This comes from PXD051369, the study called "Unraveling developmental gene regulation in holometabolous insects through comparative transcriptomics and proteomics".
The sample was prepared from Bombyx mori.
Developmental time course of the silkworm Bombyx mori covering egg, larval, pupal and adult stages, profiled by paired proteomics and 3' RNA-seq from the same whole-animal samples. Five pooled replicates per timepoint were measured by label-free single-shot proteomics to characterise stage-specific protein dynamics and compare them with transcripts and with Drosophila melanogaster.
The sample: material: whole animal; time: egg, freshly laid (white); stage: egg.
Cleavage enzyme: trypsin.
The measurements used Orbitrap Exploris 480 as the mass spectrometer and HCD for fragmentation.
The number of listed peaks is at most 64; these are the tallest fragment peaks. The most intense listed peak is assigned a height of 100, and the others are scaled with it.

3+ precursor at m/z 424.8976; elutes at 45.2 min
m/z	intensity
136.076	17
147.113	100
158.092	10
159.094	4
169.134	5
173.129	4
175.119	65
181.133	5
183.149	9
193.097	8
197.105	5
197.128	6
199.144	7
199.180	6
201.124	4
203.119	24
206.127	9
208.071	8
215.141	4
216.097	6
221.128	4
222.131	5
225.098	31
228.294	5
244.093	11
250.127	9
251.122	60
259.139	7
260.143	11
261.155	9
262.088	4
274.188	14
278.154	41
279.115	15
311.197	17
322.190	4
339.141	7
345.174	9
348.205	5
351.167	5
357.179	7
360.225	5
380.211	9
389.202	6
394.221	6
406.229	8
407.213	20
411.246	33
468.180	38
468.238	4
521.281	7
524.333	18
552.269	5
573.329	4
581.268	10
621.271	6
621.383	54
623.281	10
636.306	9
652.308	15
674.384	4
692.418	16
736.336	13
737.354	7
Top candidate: SHNELAPLHVR
Match confidence: secure
Also possible: n/a
Mods: none
Molecular formula: C55H89N19O16
Calculated monoisotopic mass: 1271.6735 Da
Mass error: -2.0 ppm
Intensity explained: 40%
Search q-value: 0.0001
Annotation: 175.119 y1 | 274.188 y2 | 411.246 y3 | 206.127 y3^2 | 524.333 y4 | 621.383 y5 | 311.197 y5^2 | 692.418 y6 | 225.098 b2 | 339.141 b3 | 468.180 b4 | 581.268 b5 | 652.308 b6 | 158.092 y1-NH3 | 394.221 y3-NH3 | 197.105 a2 | 348.205 PLH internal | 357.179 NEL internal